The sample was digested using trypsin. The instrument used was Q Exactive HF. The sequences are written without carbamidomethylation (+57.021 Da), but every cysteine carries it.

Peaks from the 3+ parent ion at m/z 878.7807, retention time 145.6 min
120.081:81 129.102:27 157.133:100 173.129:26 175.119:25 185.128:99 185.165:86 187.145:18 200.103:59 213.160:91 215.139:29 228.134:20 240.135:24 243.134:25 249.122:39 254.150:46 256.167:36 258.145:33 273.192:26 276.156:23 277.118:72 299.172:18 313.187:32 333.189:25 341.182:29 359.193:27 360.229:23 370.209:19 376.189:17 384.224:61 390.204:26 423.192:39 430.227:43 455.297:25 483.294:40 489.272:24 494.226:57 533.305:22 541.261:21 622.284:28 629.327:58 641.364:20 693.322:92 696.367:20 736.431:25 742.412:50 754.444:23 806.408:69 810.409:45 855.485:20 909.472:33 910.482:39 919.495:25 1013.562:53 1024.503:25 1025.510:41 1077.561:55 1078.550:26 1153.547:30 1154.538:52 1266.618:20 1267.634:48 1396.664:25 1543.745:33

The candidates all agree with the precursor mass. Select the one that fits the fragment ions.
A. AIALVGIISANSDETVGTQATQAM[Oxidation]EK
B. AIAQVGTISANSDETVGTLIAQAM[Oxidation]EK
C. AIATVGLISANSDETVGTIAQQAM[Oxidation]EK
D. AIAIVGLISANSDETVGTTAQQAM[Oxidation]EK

(B)
Count of matched b and y ions: 6 for A, 14 for B, 6 for C and 6 for D.

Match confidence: high, 99%
Ion assignments:
276.16 y2
423.19 y3
494.23 y4
622.28 y5
693.32 y6
806.41 y7
919.50 y8
1077.56 y10
185.13 b2
256.17 b3
384.22 b4
483.29 b5
641.36 b7
754.44 b8
129.10 y1-H2O
258.15 y2-H2O
359.19 y3-CH4SO
430.23 y4-CH4SO
629.33 y6-CH4SO
742.41 y7-CH4SO
1013.56 y10-CH4SO
736.43 b8-H2O
157.13 a2
455.30 a5
299.17 int AQV
313.19 int IAQ
Probably mixed in: IVFELEDVNYSIGTR, charge 2, m/z 877.95; its peaks: y1 175.12, b2 213.16, y3 333.19, b3 360.23, b4 489.27, y5 533.31, y6 696.37, y7 810.41, y9 1024.50, y10 1153.55